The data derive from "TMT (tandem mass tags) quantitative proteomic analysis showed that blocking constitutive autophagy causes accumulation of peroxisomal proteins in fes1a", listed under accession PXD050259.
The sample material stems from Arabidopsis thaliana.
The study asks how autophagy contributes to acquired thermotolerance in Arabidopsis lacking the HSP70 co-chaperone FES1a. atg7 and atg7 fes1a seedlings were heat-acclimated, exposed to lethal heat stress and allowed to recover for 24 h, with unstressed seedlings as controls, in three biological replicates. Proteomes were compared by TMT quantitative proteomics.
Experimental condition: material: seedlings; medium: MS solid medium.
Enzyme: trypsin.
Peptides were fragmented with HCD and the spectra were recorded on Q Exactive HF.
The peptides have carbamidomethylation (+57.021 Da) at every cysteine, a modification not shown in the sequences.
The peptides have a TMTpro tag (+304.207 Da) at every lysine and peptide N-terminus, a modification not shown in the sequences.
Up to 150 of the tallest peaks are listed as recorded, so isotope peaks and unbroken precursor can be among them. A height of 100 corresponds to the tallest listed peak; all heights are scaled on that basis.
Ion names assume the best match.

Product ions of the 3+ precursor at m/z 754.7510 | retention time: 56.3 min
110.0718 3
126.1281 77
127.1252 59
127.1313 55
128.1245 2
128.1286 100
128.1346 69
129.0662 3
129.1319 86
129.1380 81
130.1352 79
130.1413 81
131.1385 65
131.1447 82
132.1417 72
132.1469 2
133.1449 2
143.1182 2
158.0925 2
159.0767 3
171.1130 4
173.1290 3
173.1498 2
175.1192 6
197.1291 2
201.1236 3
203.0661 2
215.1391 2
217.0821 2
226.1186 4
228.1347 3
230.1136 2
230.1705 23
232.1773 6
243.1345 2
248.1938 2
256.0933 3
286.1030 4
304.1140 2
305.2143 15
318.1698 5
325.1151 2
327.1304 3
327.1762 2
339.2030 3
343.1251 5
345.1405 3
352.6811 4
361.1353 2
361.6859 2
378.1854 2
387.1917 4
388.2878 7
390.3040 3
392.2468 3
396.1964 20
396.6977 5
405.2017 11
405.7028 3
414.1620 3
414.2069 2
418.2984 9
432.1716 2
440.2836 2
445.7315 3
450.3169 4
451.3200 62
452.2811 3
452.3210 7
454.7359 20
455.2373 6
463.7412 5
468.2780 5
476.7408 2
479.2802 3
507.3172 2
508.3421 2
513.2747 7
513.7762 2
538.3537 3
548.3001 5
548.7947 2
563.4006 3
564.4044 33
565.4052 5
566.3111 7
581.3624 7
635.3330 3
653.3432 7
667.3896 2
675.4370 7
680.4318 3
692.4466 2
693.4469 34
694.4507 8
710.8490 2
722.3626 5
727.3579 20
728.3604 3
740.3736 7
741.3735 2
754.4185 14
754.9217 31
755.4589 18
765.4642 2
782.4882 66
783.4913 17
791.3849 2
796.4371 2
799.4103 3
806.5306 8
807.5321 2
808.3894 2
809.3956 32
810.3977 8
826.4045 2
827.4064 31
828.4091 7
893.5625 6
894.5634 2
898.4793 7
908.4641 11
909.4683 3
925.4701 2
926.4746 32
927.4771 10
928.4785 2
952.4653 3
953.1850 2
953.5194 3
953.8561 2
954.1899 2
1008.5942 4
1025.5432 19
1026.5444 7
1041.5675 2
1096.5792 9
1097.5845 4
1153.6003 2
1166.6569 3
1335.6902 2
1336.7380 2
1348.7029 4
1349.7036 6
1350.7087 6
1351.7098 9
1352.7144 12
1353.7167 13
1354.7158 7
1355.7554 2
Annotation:
451.3200: y1 +K
564.4044: y2 +I
693.4469: y3 +E
806.5306: y4 +I
893.5625: y5 +S
1008.5942: y6 +D
1166.6569: y8 +GT
392.2468: b1 +S
479.2802: b2 +S
566.3111: b3 +S
653.3432: b4 +S
740.3736: b5 +S
827.4064: b6 +S
926.4746: b7 +V
1025.5432: b8 +V
1096.5792: b9 +A
1153.6003: b10 +G
675.4370: y3-18
548.3001: b3-18
635.3330: b4-18
722.3626: b5-18
809.3956: b6-18
908.4641: b7-18
799.4103: a6
898.4793: a7
129.0662: int(AG)
143.1182: int(VA-28)
159.0767: int(GT)
171.1130: int(VA)
173.1290: int(SI-28)
201.1236: int(SI)
203.0661: int(DS)
215.1391: int(IE-28)
217.0821: int(TD)
228.1347: int(VAG)
230.1136: int(AGT)
243.1345: int(IE)
286.1030: int(TDS-18)
304.1140: int(TDS)
345.1405: int(AGTD)
361.1353: int(GTDS)
305.2143: tag ion
126.1281: reporter ion
127.1252: reporter ion
127.1313: reporter ion
128.1245: reporter ion
128.1286: reporter ion
128.1346: reporter ion
129.1319: reporter ion
129.1380: reporter ion
130.1352: reporter ion
130.1413: reporter ion
131.1385: reporter ion
131.1447: reporter ion
132.1417: reporter ion
132.1469: reporter ion
133.1449: reporter ion
452.3210: y1 isotope
565.4052: y2 isotope
694.4507: y3 isotope
741.3735: b5 isotope
807.5321: y4 isotope
810.3977: b6-18 isotope
828.4091: b6 isotope
894.5634: y5 isotope
909.4683: b7-18 isotope
927.4771: b7 isotope
928.4785: b7 2nd isotope
1026.5444: b8 isotope
1097.5845: b9 isotope
Suggested sequence: SSSSSSVVAGTDSIEIK 0.99
PTMs: only the fixed ones
Molecular formula: C83[13C]14H166N20[15N]4O36
Calculated mass: 2261.2248 Da
Error: +2.8 ppm
Backbone bonds with an ion: 16 of 16
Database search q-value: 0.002
Cleavage: one end was not made by the enzyme
Stretches of unproven order: none